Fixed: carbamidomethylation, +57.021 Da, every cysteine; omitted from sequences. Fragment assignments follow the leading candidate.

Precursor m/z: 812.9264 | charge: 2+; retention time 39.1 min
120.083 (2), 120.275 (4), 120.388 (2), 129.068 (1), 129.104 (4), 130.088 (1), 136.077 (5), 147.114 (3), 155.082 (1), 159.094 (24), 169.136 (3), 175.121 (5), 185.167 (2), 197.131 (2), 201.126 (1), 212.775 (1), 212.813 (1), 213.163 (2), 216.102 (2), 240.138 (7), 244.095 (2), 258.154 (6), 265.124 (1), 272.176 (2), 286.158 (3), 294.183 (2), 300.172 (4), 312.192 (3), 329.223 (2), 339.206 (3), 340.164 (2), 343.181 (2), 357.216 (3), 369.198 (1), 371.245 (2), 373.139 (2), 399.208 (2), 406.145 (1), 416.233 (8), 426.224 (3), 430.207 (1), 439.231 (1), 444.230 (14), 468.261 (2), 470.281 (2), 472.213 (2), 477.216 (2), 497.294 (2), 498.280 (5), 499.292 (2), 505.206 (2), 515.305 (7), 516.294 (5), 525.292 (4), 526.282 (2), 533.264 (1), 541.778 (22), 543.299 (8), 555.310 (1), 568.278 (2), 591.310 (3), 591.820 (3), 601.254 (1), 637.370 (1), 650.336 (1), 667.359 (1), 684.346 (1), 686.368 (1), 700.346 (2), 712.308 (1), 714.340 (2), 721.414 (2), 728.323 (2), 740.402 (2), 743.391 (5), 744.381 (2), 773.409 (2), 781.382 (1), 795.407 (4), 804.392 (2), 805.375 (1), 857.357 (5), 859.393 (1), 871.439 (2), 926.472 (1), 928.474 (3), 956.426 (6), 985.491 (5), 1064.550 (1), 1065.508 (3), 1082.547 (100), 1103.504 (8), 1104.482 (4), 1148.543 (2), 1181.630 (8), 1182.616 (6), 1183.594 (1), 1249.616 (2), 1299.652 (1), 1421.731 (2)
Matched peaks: 175.12 = y(1) +R, 371.25 = y(3) +PV, 686.37 = y(7), 743.39 = y(8) +G, 871.44 = y(9) +Q, 928.47 = y(10) +G, 985.49 = y(11) +G, 1082.55 = y(12) +P, 541.78 = y(12)^2, 1181.63 = y(13) +V, 591.31 = y(13)^2, 684.35 = y(14)^2 +W, 444.23 = b(4), 543.30 = b(5) +V, 468.26 = y(4)-17, 533.26 = y(12)-17^2, 240.14 = b(3)-18, 426.22 = b(4)-18, 525.29 = b(5)-18, 416.23 = a(4), 515.31 = a(5), 155.08 = internal PG, 169.14 = internal VP-28, 197.13 = internal VP, 201.13 = internal SL, 286.16 = internal WV, 300.17 = internal LW, 340.16 = internal PGGQ, 159.09 = imm(W)
Hits: {"GSLWVPGGQGGSGNPVR": "confident, 99%"}
Mods: none
Molecular formula: C70H109N23O22
Precursor error: +16.3 ppm
Protein match: Antigen peptide transporter 1 (TAP1, Q03518)
Peptide ends: one end was not made by the enzyme
Residues the ladder does not order: G1-L3, G11-N14, P15-V16

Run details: Source organism: Homo sapiens. Sample details: strain: HK-2; material: cells. Protease for the digest: trypsin. Fragmentation was carried out by HCD, with Q Exactive as the instrument.